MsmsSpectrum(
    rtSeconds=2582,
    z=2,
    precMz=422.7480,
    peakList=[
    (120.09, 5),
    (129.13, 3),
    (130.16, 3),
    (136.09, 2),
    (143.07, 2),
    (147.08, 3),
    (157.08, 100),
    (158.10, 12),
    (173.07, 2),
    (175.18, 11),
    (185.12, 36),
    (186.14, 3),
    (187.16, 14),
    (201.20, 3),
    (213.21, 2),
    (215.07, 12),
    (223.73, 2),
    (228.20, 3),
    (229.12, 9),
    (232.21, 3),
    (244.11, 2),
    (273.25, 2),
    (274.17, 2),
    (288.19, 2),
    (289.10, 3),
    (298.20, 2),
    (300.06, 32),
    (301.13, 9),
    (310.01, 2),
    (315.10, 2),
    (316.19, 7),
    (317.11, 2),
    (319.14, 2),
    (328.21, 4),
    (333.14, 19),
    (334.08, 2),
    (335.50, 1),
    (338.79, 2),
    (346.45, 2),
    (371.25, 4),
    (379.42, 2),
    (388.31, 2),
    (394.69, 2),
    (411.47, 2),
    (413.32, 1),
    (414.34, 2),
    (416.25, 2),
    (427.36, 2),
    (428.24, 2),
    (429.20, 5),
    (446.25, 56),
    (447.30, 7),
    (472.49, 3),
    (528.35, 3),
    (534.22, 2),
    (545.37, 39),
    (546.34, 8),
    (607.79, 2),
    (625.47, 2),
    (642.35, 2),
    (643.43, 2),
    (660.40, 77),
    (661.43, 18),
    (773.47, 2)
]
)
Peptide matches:
* ALDVLTGR | 99%
Chemical formula: C36H65N11O12
Theoretical neutral mass: 843.4814 Da
Precursor error: +0.0 ppm
Explained intensity: 77%
Cleavages seen: 7 of 7
Protein match: CarD family transcriptional regulator (BK022_12415, A0A1S1P0B5)
Location: 82-89
Protein's organism: Methylorubrum extorquens
Stretches of unproven order: none
Fragment assignments:
157.08 → a2
175.18 → y1
185.12 → b2
215.07 → y2-NH3
232.21 → y2
300.06 → b3
315.10 → y3-H2O
316.19 → y3-NH3
333.14 → y3
371.25 → a4
428.24 → y4-H2O
429.20 → y4-NH3
446.25 → y4
447.30 → y4 13C
528.35 → y5-NH3
545.37 → y5
546.34 → y5 13C
660.40 → y6
661.43 → y6 13C
773.47 → y7

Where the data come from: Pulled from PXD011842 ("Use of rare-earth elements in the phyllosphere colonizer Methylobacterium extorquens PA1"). The sample originates from Methylorubrum extorquens PA1. Protease used: trypsin. MS instrument: Orbitrap Fusion | fragmentation: HCD. MS2 resolution: low (0.5 m/z tolerance).